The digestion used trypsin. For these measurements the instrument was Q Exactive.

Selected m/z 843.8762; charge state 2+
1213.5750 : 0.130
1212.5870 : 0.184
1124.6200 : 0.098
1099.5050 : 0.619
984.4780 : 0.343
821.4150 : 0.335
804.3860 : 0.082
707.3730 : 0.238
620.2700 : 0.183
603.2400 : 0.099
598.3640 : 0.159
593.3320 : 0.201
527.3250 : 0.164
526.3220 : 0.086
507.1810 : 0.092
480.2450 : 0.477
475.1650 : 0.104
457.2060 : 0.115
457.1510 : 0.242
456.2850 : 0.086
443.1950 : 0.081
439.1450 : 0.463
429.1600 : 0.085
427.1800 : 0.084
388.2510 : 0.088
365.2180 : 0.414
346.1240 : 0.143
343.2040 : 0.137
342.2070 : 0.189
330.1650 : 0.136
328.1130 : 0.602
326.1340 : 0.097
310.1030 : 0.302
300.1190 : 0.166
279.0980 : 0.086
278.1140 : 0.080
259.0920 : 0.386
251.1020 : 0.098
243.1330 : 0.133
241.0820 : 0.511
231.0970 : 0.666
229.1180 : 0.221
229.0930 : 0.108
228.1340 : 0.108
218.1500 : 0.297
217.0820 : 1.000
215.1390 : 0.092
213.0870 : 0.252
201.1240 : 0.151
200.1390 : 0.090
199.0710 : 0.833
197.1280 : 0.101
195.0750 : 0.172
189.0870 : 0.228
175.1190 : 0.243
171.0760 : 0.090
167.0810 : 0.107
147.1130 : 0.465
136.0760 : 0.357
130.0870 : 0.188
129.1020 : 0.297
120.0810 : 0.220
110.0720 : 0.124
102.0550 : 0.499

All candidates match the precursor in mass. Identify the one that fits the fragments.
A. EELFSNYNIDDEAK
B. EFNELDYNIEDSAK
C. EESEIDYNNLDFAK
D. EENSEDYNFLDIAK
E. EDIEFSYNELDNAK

C = EESEIDYNNLDFAK. Number of matched b and y ions: 4 for A, 2 for B, 13 for C, 3 for D and 2 for E.

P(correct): 0.99
Peak labels: 217.0820 (int ES) | 199.0710 (int ES-H2O) | 231.0970 (a2) | 1099.5050 (y9) | 328.1130 (b3-H2O) | 241.0820 (b2-H2O) | 102.0550 (a1) | 480.2450 (y4) | 147.1130 (y1) | 365.2180 (y3) | 259.0920 (b2) | 136.0760 (imm(Y)) | 984.4780 (y8) | 821.4150 (y7) | 218.1500 (y2) | 129.1020 (y1-H2O) | 707.3730 (y6) | 189.0870 (int ES-CO) | 229.1180 (int ID) | 120.0810 (imm(F)) | 593.3320 (y5) | 130.0870 (y1-NH3) | 1212.5870 (y10) | 201.1240 (y2-NH3) | 346.1240 (b3) | 330.1650 (int SEI) | 243.1330 (int EI) | 457.2060 (int NNLD) | 229.0930 (int NN) | 228.1340 (int NL) | 475.1650 (b4) | 251.1020 (int DY-CO) | 215.1390 (int EI-CO) | 507.1810 (int DYNN) | 200.1390 (y2-H2O) | 279.0980 (int DY) | 804.3860 (y7-NH3) | 278.1140 (int YN)